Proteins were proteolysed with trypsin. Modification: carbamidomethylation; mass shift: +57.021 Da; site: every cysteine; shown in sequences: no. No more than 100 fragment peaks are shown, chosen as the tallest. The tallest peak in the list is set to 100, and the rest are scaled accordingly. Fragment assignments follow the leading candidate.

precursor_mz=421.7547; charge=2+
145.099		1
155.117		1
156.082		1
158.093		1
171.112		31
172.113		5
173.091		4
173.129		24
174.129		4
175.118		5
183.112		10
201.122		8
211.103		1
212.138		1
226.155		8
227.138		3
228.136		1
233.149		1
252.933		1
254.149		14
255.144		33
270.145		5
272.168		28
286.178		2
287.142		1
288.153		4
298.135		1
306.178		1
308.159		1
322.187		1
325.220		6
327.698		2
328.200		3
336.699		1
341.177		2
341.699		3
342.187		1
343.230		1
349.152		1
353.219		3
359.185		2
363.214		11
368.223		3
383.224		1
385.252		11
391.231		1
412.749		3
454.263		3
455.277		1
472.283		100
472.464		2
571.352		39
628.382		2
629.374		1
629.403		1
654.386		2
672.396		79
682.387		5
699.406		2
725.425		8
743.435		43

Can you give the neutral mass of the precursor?
Using (m/z − 1.00728) × 2, the mass is 841.495 Da.

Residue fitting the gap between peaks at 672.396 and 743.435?
Spacing 71.039 -> alanine (A), residue mass 71.037.

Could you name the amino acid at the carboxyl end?
The residue is arginine (R).

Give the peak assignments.
mz,ion
158.093,y1-NH3
171.112,b2
173.091,int(AT)
173.129,int(TV-CO)
175.118,y1
183.112,int(TV-H2O)
201.122,int(TV)
228.136,y4-NH3²⁺
254.149,b3-H2O
255.144,y2-NH3
272.168,y2
286.178,y5²⁺
288.153,int(TVS)
327.698,y6-H2O²⁺
336.699,y6²⁺
353.219,b4-H2O
363.214,y7-H2O²⁺
368.223,y3-NH3
385.252,y3
412.749,prec-H2O²⁺
472.283,y4
571.352,b6
654.386,y6-H2O
672.396,y6
725.425,y7-H2O
743.435,y7

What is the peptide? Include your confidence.
VATVSLPR (very likely, 90%)

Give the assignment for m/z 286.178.
m/z 286.178 is assigned as y5²⁺, that is, the last 5 residues (VSLPR), charge 2+.

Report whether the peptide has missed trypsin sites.
No site was missed.

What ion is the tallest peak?
What appears at m/z 472.283 is y4, namely the last 4 residues (SLPR), charge 1+.